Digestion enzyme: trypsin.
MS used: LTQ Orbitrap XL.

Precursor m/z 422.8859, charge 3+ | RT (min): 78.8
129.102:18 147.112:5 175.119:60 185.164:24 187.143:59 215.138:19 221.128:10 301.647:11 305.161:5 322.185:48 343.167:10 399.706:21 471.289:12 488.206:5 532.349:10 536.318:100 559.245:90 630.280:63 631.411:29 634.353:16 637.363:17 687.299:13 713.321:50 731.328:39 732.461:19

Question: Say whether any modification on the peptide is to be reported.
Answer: Modifications to report: none.

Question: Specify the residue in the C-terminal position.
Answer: Arginine, R.

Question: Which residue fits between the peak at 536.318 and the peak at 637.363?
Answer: Delta = 101.045; match: threonine (T) (residue mass 101.048).

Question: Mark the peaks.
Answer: 175.119 [y1], 322.185 [y2], 536.318 [y4], 637.363 [y5], 343.167 [b3], 559.245 [b5], 630.280 [b6], 731.328 [b7], 305.161 [y2-NH3], 713.321 [b7-H2O], 187.143 [internal-TL-CO], 215.138 [internal-TL], 488.206 [internal-DRTD]

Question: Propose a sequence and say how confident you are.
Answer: ADRTDATLTFR
Posterior probability: 0.99
Next best: n/a

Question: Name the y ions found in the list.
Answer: y1, y2, y4 and y5.

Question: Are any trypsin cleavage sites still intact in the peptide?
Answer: The number of missed sites is 1: after R3.

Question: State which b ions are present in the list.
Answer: b3, b5, b6 and b7.